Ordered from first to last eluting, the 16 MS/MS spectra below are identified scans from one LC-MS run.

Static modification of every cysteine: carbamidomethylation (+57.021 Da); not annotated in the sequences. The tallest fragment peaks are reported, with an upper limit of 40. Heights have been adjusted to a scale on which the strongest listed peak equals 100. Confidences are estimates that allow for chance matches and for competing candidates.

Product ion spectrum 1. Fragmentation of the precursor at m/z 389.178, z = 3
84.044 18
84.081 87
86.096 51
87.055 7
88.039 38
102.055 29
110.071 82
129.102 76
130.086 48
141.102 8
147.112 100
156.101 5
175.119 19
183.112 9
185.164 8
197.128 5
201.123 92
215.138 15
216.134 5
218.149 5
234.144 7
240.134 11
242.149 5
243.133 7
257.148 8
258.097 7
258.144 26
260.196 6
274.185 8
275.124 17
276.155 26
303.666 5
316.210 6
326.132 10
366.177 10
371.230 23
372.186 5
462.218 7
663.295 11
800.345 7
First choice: DLHHSNGEEK [firm, 99%]
Peaks accounted for: y1 (147.112); y2 (276.155); y4 (462.218); y6 (663.295); y7 (800.345); b3 (366.177); y1-H2O (129.102); y1-NH3 (130.086); y2-H2O (258.144); a1 (88.039); a2 (201.123); int(HH) (275.124); imm E-H2O (84.044); imm K-NH3 (84.081); imm L/I (86.096); imm N (87.055); imm E (102.055); imm H (110.071)

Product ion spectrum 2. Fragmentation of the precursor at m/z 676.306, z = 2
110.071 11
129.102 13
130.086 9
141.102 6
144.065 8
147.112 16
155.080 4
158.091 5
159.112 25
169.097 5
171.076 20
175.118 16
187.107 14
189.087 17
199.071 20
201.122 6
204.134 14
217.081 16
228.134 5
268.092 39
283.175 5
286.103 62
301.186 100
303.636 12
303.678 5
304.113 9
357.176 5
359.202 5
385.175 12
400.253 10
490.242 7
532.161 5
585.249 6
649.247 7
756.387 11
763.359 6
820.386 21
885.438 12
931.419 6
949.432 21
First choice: DTSVEGSEM(+15.99)VPGK [firm, 99%]
Peaks accounted for: y1 (147.112); y2 (204.134); y3 (301.186); y4 (400.253); y7 (763.359); y8 (820.386); y9 (949.432); b2 (217.081); b3 (304.113); y1-H2O (129.102); y1-NH3 (130.086); y2-NH3 (187.107); y3-H2O (283.175); y8-CH4SO (756.387); y9-H2O (931.419); b2-H2O (199.071); b3-H2O (286.103); b4-H2O (385.175); a2 (189.087); int(PG) (155.080)

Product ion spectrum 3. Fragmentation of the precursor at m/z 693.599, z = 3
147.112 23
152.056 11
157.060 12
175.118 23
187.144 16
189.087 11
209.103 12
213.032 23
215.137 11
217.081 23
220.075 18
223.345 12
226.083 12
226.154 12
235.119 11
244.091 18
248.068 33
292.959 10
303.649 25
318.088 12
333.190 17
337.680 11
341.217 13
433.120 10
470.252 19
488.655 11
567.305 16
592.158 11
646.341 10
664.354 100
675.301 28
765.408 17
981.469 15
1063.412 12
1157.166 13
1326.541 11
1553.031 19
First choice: SCSESDDDDSSETPPHWK [good, 90%]
Peaks accounted for: y1 (147.112); y2 (333.190); y3 (470.252); y4 (567.305); y5 (664.354); y6 (765.408); y8 (981.469); b2 (248.068); a2 (220.075); int(SDDD) (433.120)

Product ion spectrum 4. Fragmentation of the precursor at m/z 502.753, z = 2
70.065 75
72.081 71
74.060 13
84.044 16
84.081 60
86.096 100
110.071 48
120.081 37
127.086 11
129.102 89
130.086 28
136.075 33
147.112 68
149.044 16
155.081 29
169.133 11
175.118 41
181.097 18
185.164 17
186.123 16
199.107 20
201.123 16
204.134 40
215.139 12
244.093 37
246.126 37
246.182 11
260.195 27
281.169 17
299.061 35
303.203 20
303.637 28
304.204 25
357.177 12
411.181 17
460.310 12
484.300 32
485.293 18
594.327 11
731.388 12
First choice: CLHFSGVGK [firm, 99%]
Peaks accounted for: y1 (147.112); y2 (204.134); y3 (303.203); y6 (594.327); y7 (731.388); b3 (411.181); y1-H2O (129.102); y1-NH3 (130.086); y2-H2O (186.123); a2 (246.126); imm V (72.081); imm K-NH3 (84.081); imm L/I (86.096); imm H (110.071); imm F (120.081)

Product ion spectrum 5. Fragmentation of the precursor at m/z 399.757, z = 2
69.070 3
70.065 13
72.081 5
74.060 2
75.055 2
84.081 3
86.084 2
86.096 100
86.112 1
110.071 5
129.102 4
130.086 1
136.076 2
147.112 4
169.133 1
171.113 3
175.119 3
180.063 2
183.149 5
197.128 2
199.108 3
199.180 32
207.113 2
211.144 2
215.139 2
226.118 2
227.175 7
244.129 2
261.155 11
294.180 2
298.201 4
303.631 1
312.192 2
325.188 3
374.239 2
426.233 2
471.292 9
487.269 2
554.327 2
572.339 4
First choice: IITPLNK [firm, 99%]
Peaks accounted for: y1 (147.112); y2 (261.155); y3 (374.239); y4 (471.292); y5 (572.339); b2 (227.175); y1-H2O (129.102); y1-NH3 (130.086); y2-NH3 (244.129); y5-H2O (554.327); a2 (199.180); int(TP-CO) (171.113); int(PL-CO) (183.149); int(IT-H2O) (197.128); int(TP) (199.108); int(PL) (211.144); int(IT) (215.139); int(ITP-H2O) (294.180); int(ITP) (312.192); int(PLN) (325.188); int(TPLN) (426.233); imm P (70.065); imm T (74.060); imm K-NH3 (84.081); imm L/I (86.096)

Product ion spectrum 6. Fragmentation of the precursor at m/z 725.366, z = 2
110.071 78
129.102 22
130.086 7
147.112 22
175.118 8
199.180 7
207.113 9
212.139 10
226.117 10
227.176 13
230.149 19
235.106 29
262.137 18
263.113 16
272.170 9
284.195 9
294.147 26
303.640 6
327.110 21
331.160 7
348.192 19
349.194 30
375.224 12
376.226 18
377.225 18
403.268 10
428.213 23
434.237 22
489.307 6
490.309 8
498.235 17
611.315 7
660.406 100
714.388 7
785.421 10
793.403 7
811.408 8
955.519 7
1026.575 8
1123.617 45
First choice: (+42.01)-M(+15.99)HPAGLAAAAAGTPR [firm, 99%]
Peaks accounted for: y1 (175.118); y2 (272.170); y8 (714.388); y9 (785.421); y11 (955.519); y12 (1026.575); y13 (1123.617); b2 (327.110); b2-CH4SO (263.113); int(PAG) (226.117); imm H (110.071)

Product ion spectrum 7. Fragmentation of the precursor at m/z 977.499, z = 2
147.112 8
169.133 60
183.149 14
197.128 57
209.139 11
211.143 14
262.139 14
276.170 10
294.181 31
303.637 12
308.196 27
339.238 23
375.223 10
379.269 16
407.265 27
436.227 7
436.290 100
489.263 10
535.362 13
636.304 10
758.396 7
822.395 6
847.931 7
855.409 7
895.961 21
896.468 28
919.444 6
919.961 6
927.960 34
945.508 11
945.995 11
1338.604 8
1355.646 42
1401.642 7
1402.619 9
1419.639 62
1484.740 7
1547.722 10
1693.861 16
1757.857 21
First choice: VPPIKPNAGEESVM(+15.99)NLDK [firm, 99%]
Peaks accounted for: y1 (147.112); y2 (262.139); y3 (375.223); y4 (489.263); y5 (636.304); y7 (822.395); y13 (1419.639); y14 (1547.722); y16 (1757.857); y17++ (927.960); b2 (197.128); b3 (294.181); b4 (407.265); b5 (535.362); y13-CH4SO (1355.646); y13-H2O (1401.642); y13-NH3 (1402.619); y16-CH4SO (1693.861); y17-CH4SO++ (895.961); y17-NH3++ (919.444); b3-H2O (276.170); a2 (169.133); a4 (379.269); int(PI-CO) (183.149); int(PI) (211.143); int(PPI) (308.196); int(PIK) (339.238); int(PPIK) (436.290); y17-CH4SO++ isotope (896.468)

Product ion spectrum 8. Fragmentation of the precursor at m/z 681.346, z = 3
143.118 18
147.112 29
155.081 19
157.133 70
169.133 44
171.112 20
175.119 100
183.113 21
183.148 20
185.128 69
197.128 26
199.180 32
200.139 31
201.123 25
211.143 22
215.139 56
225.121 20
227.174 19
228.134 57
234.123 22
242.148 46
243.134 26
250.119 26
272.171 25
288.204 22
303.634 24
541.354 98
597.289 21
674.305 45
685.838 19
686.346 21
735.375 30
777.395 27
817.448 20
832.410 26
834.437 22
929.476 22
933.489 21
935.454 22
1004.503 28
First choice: ALLQM(+15.99)VEAAGAAEDDPLRR [good, 90%]
Peaks accounted for: y1 (175.119); y4 (541.354); y13++ (685.838); y14++ (735.375); y17++ (929.476); b2 (185.128); a2 (157.133)

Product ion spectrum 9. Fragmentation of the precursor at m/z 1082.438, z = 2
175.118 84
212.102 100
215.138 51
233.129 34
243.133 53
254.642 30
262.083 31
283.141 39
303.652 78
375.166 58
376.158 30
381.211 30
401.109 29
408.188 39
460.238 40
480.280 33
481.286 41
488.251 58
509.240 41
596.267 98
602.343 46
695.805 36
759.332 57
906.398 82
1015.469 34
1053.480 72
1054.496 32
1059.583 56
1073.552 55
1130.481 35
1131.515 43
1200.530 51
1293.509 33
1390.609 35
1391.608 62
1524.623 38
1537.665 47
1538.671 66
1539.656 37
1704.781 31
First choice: PNQGEDCYFFFYSTCTK [firm, 99%]
Peaks accounted for: y3 (408.188); y4 (509.240); y5 (596.267); y6 (759.332); y7 (906.398); y8 (1053.480); y9 (1200.530); b2 (212.102)

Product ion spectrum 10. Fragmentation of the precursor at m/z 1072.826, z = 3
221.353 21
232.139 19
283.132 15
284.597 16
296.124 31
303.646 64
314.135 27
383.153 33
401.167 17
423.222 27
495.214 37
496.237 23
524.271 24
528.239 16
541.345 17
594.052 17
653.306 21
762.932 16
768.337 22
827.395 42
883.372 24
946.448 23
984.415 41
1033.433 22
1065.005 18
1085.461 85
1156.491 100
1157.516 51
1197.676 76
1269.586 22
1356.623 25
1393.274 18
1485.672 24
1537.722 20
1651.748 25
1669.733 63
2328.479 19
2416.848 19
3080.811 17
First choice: SVNSGTWIASNSELTPSESLATTDDETFEK [good, 90%]
Peaks accounted for: y3 (423.222); y4 (524.271); y5 (653.306); y6 (768.337); y7 (883.372); y8 (984.415); y9 (1085.461); y10 (1156.491); y11 (1269.586); y12 (1356.623); y13 (1485.672); y15 (1669.733); y15-H2O (1651.748); b6-H2O (528.239); b8-H2O (827.395); int(PSE-H2O) (296.124); int(PSE) (314.135); int(PSES) (401.167)

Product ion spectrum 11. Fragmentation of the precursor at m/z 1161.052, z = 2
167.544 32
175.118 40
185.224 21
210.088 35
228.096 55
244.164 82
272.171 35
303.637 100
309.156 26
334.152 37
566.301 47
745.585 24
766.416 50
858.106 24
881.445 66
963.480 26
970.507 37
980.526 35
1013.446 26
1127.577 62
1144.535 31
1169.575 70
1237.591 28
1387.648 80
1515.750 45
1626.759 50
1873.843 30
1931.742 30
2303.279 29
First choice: ASSVFWQQMEFVDSLHGQPK [good, 90%]
Peaks accounted for: y2 (244.164); y5 (566.301); y7 (766.416); y8 (881.445); y10 (1127.577); y12 (1387.648); y9-NH3 (963.480); y14-NH3 (1626.759); b3-H2O (228.096); int(FW) (334.152)

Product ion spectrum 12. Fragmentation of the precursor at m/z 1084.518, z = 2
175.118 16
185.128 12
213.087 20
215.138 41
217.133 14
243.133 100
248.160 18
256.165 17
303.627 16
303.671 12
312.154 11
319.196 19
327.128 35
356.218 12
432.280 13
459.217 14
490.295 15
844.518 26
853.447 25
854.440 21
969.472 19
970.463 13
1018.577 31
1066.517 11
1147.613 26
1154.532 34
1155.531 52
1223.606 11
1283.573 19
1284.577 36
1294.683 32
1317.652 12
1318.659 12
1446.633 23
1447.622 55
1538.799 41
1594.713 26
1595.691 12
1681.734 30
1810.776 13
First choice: ESSPDNPFFESSPTTLLATK [good, 90%]
Peaks accounted for: y2 (248.160); y3 (319.196); y4 (432.280); y8 (844.518); y10 (1018.577); y11 (1147.613); y12 (1294.683); y14 (1538.799); int(PDN) (327.128)
Another precursor seems to contribute: IEIESFYEGEDFSETLTR [z=2] - y1 (175.118); b2 (243.133); b3 (356.218); y4 (490.295); y10 (1154.532); y11 (1283.573); y12 (1446.633)

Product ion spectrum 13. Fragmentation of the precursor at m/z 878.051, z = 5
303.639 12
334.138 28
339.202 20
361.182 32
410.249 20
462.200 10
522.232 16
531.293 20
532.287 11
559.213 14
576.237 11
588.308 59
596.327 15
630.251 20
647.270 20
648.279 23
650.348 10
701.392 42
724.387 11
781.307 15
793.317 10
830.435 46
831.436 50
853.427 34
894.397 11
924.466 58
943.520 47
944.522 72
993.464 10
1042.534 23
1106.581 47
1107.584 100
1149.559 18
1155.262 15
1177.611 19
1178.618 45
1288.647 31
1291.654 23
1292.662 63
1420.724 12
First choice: RGPVWQEAPQLPVDPHRDTILNAIEQHPVVVISGDTGCGK [good, 90%]
Peaks accounted for: y5 (522.232); y8 (781.307); y9 (894.397); y10 (993.464); y13 (1288.647); y33+++ (1178.618); b4 (410.249); b5 (596.327); b6 (724.387); b7 (853.427); b8 (924.466); int(PQL) (339.202); int(PQLPVD) (650.348)

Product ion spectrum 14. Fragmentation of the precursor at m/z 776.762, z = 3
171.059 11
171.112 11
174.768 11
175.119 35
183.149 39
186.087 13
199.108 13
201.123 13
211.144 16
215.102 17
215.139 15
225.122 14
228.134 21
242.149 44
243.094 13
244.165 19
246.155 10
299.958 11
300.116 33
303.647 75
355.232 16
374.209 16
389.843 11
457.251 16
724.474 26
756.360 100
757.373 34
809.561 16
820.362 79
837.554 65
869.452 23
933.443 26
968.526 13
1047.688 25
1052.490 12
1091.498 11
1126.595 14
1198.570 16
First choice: IRELLVLPIYANLPSDM(+15.99)QAR [good, 90%]
Peaks accounted for: y1 (175.119); y2 (246.155); y3 (374.209); y7 (820.362); y8 (933.443); b6 (724.474); b7 (837.554); b9 (1047.688); y4-CH4SO (457.251); y7-CH4SO (756.360); y8-CH4SO (869.452); a7 (809.561); int(PSD) (300.116)

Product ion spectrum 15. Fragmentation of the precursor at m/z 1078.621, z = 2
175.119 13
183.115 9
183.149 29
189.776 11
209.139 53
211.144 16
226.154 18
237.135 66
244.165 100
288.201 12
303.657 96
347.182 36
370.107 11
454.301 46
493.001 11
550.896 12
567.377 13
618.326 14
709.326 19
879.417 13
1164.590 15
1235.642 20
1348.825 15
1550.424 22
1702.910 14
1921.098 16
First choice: HVQQTDVAATLAIALGLPIPK [good, 90%]
Peaks accounted for: y2 (244.165); y4 (454.301); y5 (567.377); b2 (237.135); b6 (709.326); b8 (879.417); b11 (1164.590); b12 (1235.642); b12++ (618.326); y2-H2O (226.154); b3-H2O (347.182); a2 (209.139); int(LP-CO) (183.149); int(LP) (211.144)

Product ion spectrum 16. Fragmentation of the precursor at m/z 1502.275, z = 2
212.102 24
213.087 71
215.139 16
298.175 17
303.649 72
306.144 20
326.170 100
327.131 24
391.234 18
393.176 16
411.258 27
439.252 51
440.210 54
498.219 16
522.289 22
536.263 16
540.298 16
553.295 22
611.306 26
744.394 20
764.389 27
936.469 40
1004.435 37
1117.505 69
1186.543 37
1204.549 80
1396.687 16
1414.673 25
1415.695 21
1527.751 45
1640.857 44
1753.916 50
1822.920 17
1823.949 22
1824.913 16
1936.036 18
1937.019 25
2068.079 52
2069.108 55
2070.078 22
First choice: ENTLMFMHLSPILLLSLNPDIITGFSS [good, 90%]
Peaks accounted for: y5 (498.219); y6 (611.306); y9 (936.469); b8 (1004.435); b9 (1117.505); b10 (1204.549); b12 (1414.673); b13 (1527.751); b13++ (764.389); b14 (1640.857); b15 (1753.916); b18 (2068.079); b3-H2O (327.131); b4-H2O (440.210); b10-H2O (1186.543); b12-H2O (1396.687); b16-NH3 (1823.949); b17-H2O (1936.036); b17-NH3 (1937.019); int(NP) (212.102); int(PD) (213.087); int(TL) (215.139); int(LSP) (298.175); int(TGF) (306.144); int(PDI) (326.170); int(TGFS) (393.176); int(LSPI) (411.258); int(PDII) (439.252)

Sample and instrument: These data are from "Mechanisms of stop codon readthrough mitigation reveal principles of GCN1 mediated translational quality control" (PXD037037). The study covers Caenorhabditis elegans and Homo sapiens. The enzyme used for digestion was trypsin. The measurements used Q Exactive HF as the mass spectrometer and HCD for fragmentation.